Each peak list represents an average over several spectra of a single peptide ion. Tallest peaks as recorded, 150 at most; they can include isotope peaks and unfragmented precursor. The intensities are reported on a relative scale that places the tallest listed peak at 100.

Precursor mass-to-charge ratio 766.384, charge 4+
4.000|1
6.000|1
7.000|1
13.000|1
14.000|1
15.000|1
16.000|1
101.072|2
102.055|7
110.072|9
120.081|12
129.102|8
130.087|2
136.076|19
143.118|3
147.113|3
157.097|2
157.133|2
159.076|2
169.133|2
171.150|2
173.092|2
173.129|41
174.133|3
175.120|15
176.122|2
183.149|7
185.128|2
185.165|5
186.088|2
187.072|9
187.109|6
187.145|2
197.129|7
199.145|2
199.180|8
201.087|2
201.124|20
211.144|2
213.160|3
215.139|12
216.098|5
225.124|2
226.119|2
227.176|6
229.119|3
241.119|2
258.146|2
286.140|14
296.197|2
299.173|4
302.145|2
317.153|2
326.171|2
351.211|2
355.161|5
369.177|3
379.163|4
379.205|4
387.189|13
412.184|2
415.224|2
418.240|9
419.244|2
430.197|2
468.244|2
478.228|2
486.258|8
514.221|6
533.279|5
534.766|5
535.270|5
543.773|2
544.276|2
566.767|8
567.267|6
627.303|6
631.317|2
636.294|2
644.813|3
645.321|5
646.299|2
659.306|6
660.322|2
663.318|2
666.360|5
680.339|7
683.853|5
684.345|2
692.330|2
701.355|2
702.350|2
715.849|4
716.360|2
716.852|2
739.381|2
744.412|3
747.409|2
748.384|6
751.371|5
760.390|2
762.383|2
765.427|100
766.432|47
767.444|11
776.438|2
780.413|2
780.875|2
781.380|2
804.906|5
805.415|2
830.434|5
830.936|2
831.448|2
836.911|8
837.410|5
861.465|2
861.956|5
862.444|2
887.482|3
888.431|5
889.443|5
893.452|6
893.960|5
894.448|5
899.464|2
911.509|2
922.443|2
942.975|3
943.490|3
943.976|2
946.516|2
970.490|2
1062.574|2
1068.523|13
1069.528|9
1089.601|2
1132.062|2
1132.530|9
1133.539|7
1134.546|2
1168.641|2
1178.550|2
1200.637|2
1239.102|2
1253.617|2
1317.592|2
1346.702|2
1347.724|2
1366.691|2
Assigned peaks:
y(1)	175.120
y(3)	418.240
y(4)	533.279
y(5)	680.339
y(6)	751.371
y(7)	888.431
y(9)	1132.530
y(9) 2+	566.767
y(11)	1317.592
y(11) 2+	659.306
y(12) 2+	715.849
y(14) 2+	836.911
y(15) 2+	893.452
y(16) 2+	942.975
y(25) 4+	716.360
b(2)	201.124
b(4)	387.189
b(5)	486.258
b(11)	1178.550
y(5)-NH3	663.318
y(9)-CH4SO	1068.523
y(9)-CH4SO 2+	534.766
y(11)-CH4SO	1253.617
y(11)-CH4SO 2+	627.303
y(12)-CH4SO	1366.691
y(12)-CH4SO 2+	683.853
y(14)-CH4SO 2+	804.906
y(15)-CH4SO 2+	861.465
b(4)-H2O	369.177
b(5)-H2O	468.244
a(2)	173.129
int(DA-CO)	159.076
int(VV-CO)	171.150
int(VL-CO)	185.165
int(GQ)	186.088
int(DA)	187.072
int(VV)	199.145
int(LL-CO)	199.180
int(VL)	213.160
int(QP)	226.119
int(LL)	227.176
int(ID)	229.119
int(DAV)	286.140
int(LGQ)	299.173
int(VDVT)	415.224
imm(Q)	101.072
imm(E)	102.055
imm(H)	110.072
imm(F)	120.081
imm(Y)	136.076
a(2) iso1	174.133
y(1) iso1	176.122
y(3) iso1	419.244
y(9)-CH4SO 2+ iso1	535.270
y(9) 2+ iso1	567.267
y(12)-CH4SO 2+ iso1	684.345
y(14)-CH4SO 2+ iso1	805.415
y(14) 2+ iso1	837.410
y(7) iso1	889.443
y(15) 2+ iso1	893.960
y(15) 2+ iso2	894.448
y(16) 2+ iso1	943.490
y(16) 2+ iso2	943.976
y(9)-CH4SO iso1	1069.528
y(9) iso1	1133.539
y(9) iso2	1134.546
Hits: {"SIDAVVDVTN(+0.98)YVLLELGQPM(+15.99)HAFDKDR": "99%"}
PTMs: deamidation on N10 and oxidation on M20 | Theoretical neutral mass: 3061.5067 Da | Protein's organism: Escherichia coli

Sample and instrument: Organism(s): Escherichia coli. Precursor fragmentation: HCD.